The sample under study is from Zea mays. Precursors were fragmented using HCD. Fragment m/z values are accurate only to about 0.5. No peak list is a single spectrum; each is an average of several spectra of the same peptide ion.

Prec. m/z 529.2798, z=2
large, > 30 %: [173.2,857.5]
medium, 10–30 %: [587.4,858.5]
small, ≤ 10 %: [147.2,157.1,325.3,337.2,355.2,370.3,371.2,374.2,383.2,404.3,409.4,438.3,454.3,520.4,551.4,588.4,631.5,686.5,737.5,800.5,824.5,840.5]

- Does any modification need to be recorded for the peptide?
  The answer is no.

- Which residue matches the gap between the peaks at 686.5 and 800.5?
  Here the gap is 114.0, a match for asparagine (N) with its residue mass of 114.0.

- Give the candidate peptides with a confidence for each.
  SIGNVVDPEK (0.99)

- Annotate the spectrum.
  173.2: a2 | 857.5: y8 | 587.4: y5 | 858.5: y8 13C | 147.2: y1 | 686.5: y6 | 454.3: b5-NH3 | 800.5: y7 | 588.4: y5 13C | 840.5: y8-NH3

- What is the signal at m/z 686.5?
  m/z 686.5 is labelled y6, which refers to the last 6 residues (VVDPEK), charge 1+.